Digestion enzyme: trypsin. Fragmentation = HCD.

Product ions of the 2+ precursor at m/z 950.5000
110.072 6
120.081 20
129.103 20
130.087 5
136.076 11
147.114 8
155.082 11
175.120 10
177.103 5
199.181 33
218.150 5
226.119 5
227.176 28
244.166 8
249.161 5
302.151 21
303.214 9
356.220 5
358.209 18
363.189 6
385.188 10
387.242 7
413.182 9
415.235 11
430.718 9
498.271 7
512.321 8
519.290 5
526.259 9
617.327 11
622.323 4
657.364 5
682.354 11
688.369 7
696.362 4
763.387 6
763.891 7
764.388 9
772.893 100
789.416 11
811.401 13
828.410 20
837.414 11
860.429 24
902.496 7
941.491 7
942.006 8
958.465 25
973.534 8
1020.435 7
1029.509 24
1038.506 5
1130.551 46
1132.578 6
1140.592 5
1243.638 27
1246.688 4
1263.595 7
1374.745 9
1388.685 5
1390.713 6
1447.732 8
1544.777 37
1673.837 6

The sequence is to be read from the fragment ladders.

The precursor's neutral mass is 1898.985 Da, given m/z 950.5000 and charge 2+.

y fragments, read from the C-terminus, starting with one water and one proton (19.018):
y1 175.120: +156.102 = R
y2 303.214: +128.094 = K
y4 519.290: +216.076 = tentatively D + T, or E + S, order unknown
y5 682.354: +163.064 = Y
y6 811.401: +129.047 = E
y7 958.465: +147.064 = F
y8 1029.509: +71.044 = A
y9 1130.551: +101.042 = T
y10 1243.638: +113.087 = L/I
y11 1390.713: +147.075 = F
y12 1447.732: +57.019 = G
y13 1544.777: +97.045 = P
y14 1673.837: +129.060 = E
Mass difference, last y ion to MH+: 226.16 = perhaps L/I + L/I

b ladder from the N-terminus, baseline proton = 1.007:
b2 227.176: +226.169 = perhaps L/I + L/I
b3 356.220: +129.044 = E
b 657.364: +301.144 = a gap, left open

Combined: (226.169 Da)EPGFLTAFEY(216.076 Da)KR. These steps give only the mass of each gap. I and L are not distinguished.

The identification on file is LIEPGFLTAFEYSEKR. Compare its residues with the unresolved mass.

The gap of 226.169 is LI, calculated 226.168.
The gap of 216.076 is SE, calculated 216.075.
Peptide mass: 1898.978 Da (calculated).

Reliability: almost certain
Peak assignments: 120.081 imm F, 136.076 imm Y, 155.082 internal PG, 175.120 y1, 199.181 a2, 227.176 b2, 302.151 internal PGF, 303.214 y2, 356.220 b3, 415.235 y3-NH3, 519.290 y4, 622.323 y10²⁺, 657.364 b6, 682.354 y5, 763.891 y13-H2O²⁺, 764.388 y13-NH3²⁺, 772.893 y13²⁺, 811.401 y6, 828.410 y14-H2O²⁺, 837.414 y14²⁺, 941.491 parent-H2O²⁺, 958.465 y7, 1029.509 y8, 1130.551 y9, 1243.638 y10, 1390.713 y11, 1447.732 y12, 1544.777 y13, 1673.837 y14